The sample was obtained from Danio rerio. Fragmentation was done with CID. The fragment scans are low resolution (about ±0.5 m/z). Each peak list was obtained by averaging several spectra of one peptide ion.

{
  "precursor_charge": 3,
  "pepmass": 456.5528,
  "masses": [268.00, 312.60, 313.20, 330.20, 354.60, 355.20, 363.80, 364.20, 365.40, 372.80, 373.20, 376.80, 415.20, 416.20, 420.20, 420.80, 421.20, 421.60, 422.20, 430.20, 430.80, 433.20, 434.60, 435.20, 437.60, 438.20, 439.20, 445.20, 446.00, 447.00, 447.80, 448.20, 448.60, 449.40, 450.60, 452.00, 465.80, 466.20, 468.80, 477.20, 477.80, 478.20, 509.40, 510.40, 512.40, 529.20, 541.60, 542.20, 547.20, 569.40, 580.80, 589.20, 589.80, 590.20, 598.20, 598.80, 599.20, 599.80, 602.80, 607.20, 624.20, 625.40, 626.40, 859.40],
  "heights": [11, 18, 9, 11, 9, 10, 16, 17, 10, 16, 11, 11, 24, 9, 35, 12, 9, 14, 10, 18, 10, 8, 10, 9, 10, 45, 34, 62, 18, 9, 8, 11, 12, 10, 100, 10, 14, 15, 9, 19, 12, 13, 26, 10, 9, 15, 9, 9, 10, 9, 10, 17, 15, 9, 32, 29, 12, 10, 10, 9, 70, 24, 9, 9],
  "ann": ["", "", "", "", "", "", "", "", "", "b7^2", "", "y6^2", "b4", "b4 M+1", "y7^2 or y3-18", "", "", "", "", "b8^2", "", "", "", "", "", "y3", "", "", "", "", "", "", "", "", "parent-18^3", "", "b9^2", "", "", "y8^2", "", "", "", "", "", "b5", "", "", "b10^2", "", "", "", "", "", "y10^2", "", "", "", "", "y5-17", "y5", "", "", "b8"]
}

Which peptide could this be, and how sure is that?
ATIENSQDAYQK
Probability correct: 0.99
Other candidates: none close

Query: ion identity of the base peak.
Peak at m/z 450.60, assigned parent-18^3: the whole peptide after loss of water.